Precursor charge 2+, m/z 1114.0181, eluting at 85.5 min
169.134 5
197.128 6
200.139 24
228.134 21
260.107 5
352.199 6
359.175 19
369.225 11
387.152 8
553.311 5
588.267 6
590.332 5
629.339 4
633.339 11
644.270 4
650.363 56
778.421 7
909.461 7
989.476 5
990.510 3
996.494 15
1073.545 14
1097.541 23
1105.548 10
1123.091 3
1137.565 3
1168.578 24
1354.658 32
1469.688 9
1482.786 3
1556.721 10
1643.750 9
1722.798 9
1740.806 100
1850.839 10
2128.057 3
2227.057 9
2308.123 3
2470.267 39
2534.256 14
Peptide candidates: {"NLMQPSSDWATSMQPPSPPR": 0.99}
Mods: none | Precursor mass error: +0.8 ppm | Intensity explained: 76% | Backbone bonds with an ion: 15 of 19 | Protein: Uncharacterized protein (g.33576, A0A1B6GL70) | Residues: 197-216 | Measured neutral mass: 2226.022 Da
Ions assigned:
169.134 5 ?
197.128 6 ?
200.139 24 a2
228.134 21 b2
260.107 5 int(MQ)
352.199 6 y3-NH3
359.175 19 b3
369.225 11 y3
387.152 8 int(PSSD)
553.311 5 y5
588.267 6 ?
590.332 5 ?
629.339 4 ?
633.339 11 y6-NH3
644.270 4 int(PSSDWA)
650.363 56 y6
778.421 7 y7
909.461 7 y8
989.476 5 ?
990.510 3 ?
996.494 15 y9
1073.545 14 ?
1097.541 23 y10
1105.548 10 ?
1123.091 3 ?
1137.565 3 ?
1168.578 24 y11
1354.658 32 y12
1469.688 9 y13
1482.786 3 ?
1556.721 10 y14
1643.750 9 y15
1722.798 9 y16-H2O
1740.806 100 y16
1850.839 10 y17-H2O
2128.057 3 ?
2227.057 9 ?
2308.123 3 ?
2470.267 39 ?
2534.256 14 ?

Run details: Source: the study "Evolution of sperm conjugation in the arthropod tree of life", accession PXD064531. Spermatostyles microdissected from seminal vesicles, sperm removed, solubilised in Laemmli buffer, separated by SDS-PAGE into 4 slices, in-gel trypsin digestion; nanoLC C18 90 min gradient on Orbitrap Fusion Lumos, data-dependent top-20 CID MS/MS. Cleaved with trypsin. Acquired on Orbitrap Fusion Lumos.